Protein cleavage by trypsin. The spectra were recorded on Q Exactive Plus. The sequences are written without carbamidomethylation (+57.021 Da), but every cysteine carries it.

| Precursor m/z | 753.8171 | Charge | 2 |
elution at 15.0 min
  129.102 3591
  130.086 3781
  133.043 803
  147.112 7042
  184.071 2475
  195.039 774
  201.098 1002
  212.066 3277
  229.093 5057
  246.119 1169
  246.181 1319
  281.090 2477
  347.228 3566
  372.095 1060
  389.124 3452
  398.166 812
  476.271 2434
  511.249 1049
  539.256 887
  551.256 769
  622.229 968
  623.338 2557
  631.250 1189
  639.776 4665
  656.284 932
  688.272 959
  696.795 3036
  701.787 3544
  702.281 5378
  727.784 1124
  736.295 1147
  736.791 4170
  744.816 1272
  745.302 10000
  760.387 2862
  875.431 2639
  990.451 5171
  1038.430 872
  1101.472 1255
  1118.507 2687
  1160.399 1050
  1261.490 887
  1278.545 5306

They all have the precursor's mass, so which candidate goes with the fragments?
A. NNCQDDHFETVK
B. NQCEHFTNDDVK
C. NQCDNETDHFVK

A, sequence NNCQDDHFETVK. Ion types: b and y; matched: 14 for A, 3 for B and 4 for C.

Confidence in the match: very strong, 99%
Fragment annotation: y(1)-H2O 129.102 | y(1)-NH3 130.086 | immonium C(cam) 133.043 | y(1) 147.112 | a(2) 201.098 | b(2)-NH3 212.066 | b(2) 229.093 | y(2) 246.181 | y(3) 347.228 | b(3)-NH3 372.095 | b(3) 389.124 | y(4) 476.271 | b(10)-H2O++ 622.229 | y(5) 623.338 | y(10)++ 639.776 | y(11)++ 696.795 | precursor-H2O++ 744.816 | precursor-NH3++ 745.302 | y(7) 875.431 | y(8) 990.451 | y(9)-NH3 1101.472 | y(9) 1118.507 | b(9) 1160.399 | y(10) 1278.545